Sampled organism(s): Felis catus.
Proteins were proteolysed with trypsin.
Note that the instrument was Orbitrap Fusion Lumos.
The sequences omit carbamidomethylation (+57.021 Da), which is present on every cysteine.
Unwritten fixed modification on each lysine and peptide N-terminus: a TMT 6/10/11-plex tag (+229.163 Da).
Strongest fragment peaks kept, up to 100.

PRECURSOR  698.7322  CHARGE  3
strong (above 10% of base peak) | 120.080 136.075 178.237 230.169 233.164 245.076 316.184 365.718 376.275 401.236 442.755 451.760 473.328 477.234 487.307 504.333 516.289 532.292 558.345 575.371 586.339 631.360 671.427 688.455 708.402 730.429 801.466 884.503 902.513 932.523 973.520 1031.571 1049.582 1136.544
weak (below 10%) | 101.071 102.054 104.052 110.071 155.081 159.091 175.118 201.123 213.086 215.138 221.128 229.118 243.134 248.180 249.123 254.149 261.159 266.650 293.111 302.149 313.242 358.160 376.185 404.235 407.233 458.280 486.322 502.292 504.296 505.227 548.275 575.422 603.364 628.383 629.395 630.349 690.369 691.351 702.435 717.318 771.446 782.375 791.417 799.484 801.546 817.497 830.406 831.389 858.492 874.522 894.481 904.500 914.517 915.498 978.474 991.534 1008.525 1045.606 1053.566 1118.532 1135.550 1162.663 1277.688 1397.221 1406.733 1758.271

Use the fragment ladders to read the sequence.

With a charge of 3+, the precursor at m/z 698.7322 amounts to 2093.175 Da as a neutral molecule.

From the C-terminus, the y series, with water plus one proton (19.018) as its origin:
y1 376.275: +357.257 = K(+229.16)
y2 504.333: +128.058 = Q
y3 575.371: +71.038 = A
y4 688.455: +113.084 = L/I
y5 817.497: +129.042 = E
y6 932.523: +115.026 = D
y7 1045.606: +113.083 = L/I
The gap from the last y ion to the whole peptide (MH+) is 1048.58, which corresponds to residues left unassigned

For the b series, read from the N-terminus and start from a proton (1.007):
b2 404.235: +403.228 = tentatively S + S, after taking off the terminal +229.16
b3 532.292: +128.057 = Q
b4 631.360: +99.068 = V
b5 730.429: +99.069 = V
b6 801.466: +71.037 = A
b7 902.513: +101.047 = T
b8 1049.582: +147.069 = F
b9 1162.663: +113.081 = L/I
b10 1277.688: +115.025 = D
b11 1406.733: +129.045 = E

Putting the steps together: <403.228>QVVATFLDELAQK. This is not a full sequence. L is written for L/I.

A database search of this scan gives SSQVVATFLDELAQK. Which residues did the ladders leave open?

403.228 = (+229.16)-SS (calculated 403.227)
The whole peptide comes to 2093.177 Da, against 2093.175 measured.

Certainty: 0.99
Peak annotations: 376.275 -> y1, 504.333 -> y2, 575.371 -> y3, 688.455 -> y4, 817.497 -> y5, 932.523 -> y6, 1045.606 -> y7, 404.235 -> b2, 532.292 -> b3, 631.360 -> b4, 730.429 -> b5, 801.466 -> b6, 902.513 -> b7, 1049.582 -> b8, 1162.663 -> b9, 1277.688 -> b10, 1406.733 -> b11, 486.322 -> y2-H2O, 487.307 -> y2-NH3, 558.345 -> y3-NH3, 671.427 -> y4-NH3, 799.484 -> y5-H2O, 914.517 -> y6-H2O, 915.498 -> y6-NH3, 884.503 -> b7-H2O, 1031.571 -> b8-H2O, 504.296 -> a3, 603.364 -> a4, 702.435 -> a5, 874.522 -> a7, 201.123 -> internal LD-CO, 215.138 -> internal EL-CO, 221.128 -> internal TF-CO, 229.118 -> internal LD, 233.164 -> internal FL-CO, 243.134 -> internal EL, 245.076 -> internal DE, 249.123 -> internal TF, 261.159 -> internal FL, 358.160 -> internal LDE, 376.185 -> internal FLD, 477.234 -> internal TFLD, 505.227 -> internal FLDE, 101.071 -> imm. Q, 102.054 -> imm. E, 120.080 -> imm. F, 230.169 -> tag ion